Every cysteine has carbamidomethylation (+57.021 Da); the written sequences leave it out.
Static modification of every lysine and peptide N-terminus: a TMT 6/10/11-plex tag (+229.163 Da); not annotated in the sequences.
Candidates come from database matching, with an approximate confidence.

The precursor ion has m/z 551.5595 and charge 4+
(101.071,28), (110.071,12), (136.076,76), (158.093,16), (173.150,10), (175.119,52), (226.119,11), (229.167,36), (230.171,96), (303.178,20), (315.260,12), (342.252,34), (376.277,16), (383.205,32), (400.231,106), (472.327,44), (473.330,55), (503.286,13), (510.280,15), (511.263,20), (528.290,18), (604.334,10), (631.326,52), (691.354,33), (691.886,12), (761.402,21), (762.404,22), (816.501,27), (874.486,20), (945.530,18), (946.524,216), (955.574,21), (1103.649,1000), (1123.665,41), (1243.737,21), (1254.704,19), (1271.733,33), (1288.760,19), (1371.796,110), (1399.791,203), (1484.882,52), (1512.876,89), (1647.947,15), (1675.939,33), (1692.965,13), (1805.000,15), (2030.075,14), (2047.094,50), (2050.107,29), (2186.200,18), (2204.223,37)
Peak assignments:
- y1 +R, 175.119
- y3 +GA, 303.178
- y4 +P, 400.231
- y5 +Q, 528.290
- y6 +Y, 691.354
- b3 +NKD, 816.501
- b7, 1271.733
- b8 +Q, 1399.791
- b9 +L, 1512.876
- b10 +Y, 1675.939
- y1-NH3, 158.093
- y4-NH3, 383.205
- y5-NH3, 511.263
- b4-NH3, 955.574
- b6-NH3, 1123.665
- b7-NH3, 1254.704
- b8-NH3²⁺, 691.886
- a7, 1243.737
- a8, 1371.796
- a9, 1484.882
- a10, 1647.947
- PGA internal, 226.119
- immonium Q, 101.071
- immonium Y, 136.076
- intact tag, 230.171
Best match: NKDRPAMQLYQPGAR
Reliability: 99%
Mods: only the fixed ones; Formula: C90[13C]8H161N27[15N]2O26S; Error: -0.4 ppm; Share of listed intensity explained: 40%; Bonds covered: 8 of 14; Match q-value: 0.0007; Protein: Regulator of nonsense transcripts 3B (UPF3B, Q9BZI7); Protein's organism: Homo sapiens; Order taken from the database: N1-D3, R4-M7, G13-A14

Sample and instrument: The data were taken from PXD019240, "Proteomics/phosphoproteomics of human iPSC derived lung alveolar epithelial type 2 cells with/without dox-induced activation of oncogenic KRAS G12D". The origin of the sample is Homo sapiens. Conditions of this sample: strain: iPSC line with NKX2-1 GFP and SFTPC tdTomato reporters; material: iPSC-derived alveolar epithelial type 2 cells; genotype: doxycycline-inducible KRAS G12D in AAVS1; extract: whole proteome; tmt mix: doxycycline vs vehicle. The protease used was trypsin. For these measurements the instrument was Q Exactive HF-X. Where isotope peaks gave a fragment's charge, it was converted to its singly charged m/z.